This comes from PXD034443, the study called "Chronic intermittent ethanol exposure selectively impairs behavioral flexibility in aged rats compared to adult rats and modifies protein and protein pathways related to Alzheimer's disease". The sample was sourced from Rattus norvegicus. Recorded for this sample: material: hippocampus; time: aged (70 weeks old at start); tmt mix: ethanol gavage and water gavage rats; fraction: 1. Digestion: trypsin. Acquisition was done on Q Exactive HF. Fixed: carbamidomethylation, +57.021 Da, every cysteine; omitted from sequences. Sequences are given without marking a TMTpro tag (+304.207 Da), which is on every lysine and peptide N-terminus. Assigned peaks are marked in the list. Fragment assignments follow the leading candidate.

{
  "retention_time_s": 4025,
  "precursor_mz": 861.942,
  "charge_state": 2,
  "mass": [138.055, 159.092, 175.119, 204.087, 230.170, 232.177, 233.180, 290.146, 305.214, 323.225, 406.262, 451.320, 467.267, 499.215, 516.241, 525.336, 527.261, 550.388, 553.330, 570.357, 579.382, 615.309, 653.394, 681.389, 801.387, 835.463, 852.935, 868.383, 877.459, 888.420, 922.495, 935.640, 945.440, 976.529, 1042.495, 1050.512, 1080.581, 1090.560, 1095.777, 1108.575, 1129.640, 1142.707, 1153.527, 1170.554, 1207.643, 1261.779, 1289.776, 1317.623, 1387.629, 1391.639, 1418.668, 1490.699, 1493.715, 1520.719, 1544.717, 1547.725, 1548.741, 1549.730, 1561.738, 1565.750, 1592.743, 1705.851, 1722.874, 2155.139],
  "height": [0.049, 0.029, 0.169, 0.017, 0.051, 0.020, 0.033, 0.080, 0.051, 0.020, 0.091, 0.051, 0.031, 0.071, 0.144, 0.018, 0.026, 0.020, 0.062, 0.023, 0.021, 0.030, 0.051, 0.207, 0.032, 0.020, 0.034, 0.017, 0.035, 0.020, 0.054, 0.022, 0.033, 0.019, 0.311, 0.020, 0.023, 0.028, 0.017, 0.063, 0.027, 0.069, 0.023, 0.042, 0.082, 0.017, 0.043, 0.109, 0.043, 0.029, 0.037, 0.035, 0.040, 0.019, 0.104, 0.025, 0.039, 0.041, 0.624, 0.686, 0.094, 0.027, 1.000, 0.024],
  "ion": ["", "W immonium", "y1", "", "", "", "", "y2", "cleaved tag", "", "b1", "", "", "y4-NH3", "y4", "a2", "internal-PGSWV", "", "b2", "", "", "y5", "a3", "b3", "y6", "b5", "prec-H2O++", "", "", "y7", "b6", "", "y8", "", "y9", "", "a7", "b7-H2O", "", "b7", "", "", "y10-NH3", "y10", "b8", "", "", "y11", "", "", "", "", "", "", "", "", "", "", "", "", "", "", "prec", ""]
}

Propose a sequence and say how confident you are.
{"TFQPGSWVPEDR": "confident"}

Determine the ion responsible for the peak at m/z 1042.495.
The identity of the m/z 1042.495 peak is y9: the last 9 residues (PGSWVPEDR), charge 1+.

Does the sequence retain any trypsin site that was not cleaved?
No, none.

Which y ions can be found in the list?
y1, y2, y4, y5, y6, y7, y8, y9, y10 and y11.

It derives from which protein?
RGD1560158 (Predicted), isoform CRA_b (Ndufaf2, A6I5J8), residues 152 to 163.